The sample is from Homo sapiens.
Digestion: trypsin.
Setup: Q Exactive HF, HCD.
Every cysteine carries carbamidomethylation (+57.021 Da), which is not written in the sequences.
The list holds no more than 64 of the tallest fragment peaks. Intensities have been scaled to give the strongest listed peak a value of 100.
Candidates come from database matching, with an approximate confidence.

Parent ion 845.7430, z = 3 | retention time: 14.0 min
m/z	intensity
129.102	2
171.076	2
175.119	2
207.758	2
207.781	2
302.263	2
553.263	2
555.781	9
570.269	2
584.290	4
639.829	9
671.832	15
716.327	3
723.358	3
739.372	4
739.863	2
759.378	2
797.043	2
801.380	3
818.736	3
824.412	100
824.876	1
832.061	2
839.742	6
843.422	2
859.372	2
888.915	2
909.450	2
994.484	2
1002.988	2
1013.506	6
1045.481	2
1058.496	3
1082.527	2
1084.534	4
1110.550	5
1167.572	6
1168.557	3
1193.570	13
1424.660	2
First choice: GASGPAGVRGPNGDAGRP(ox)GEP(ox)GLM(ox)GPR (confidence 30%) or GASGPAGVRGPNGDAGRP(ox)GEP(ox)GLMGP(ox)R (confidence 10%)
Positional isomers that this scan does not fully resolve.
Fragment assignments (best match):
129.102	2	?
171.076	2	internal P(ox)G
175.119	2	y1
207.758	2	?
207.781	2	?
302.263	2	?
553.263	2	?
555.781	9	?
570.269	2	?
584.290	4	?
639.829	9	y13-CH4SO²⁺
671.832	15	y13²⁺
716.327	3	?
723.358	3	?
739.372	4	b17²⁺
739.863	2	?
759.378	2	y7
797.043	2	?
801.380	3	?
818.736	3	?
824.412	100	b19²⁺
824.876	1	?
832.061	2	?
839.742	6	precursor-H2O³⁺
843.422	2	?
859.372	2	?
888.915	2	b20²⁺
909.450	2	?
994.484	2	?
1002.988	2	?
1013.506	6	?
1045.481	2	?
1058.496	3	y10
1082.527	2	?
1084.534	4	?
1110.550	5	?
1167.572	6	?
1168.557	3	?
1193.570	13	b14
1424.660	2	?